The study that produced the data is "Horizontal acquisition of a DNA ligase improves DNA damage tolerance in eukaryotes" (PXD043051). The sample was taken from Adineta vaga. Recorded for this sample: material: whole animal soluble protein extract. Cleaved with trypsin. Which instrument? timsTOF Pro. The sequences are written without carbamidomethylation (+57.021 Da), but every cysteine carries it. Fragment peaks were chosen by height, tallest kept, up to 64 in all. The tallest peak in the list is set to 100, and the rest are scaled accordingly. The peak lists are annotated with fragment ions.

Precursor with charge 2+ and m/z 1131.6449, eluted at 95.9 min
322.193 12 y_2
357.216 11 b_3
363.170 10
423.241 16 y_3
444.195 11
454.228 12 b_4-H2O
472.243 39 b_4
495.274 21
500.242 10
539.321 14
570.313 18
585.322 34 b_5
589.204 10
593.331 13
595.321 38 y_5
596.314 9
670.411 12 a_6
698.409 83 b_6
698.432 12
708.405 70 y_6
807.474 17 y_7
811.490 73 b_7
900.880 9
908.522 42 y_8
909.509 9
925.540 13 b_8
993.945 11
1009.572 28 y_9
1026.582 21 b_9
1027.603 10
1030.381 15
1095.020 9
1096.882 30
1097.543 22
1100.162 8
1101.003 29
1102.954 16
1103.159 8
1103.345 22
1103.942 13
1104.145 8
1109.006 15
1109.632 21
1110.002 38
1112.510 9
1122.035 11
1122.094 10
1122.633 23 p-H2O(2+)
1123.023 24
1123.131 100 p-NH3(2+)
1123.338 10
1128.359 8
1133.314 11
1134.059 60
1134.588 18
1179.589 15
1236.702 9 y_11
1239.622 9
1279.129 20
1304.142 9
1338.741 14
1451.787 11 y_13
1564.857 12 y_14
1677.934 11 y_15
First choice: KLDDLIINTLNTTVLTATFR 0.99
PTMs: none | Intensity explained: 51% | Observed mass: 2261.275 Da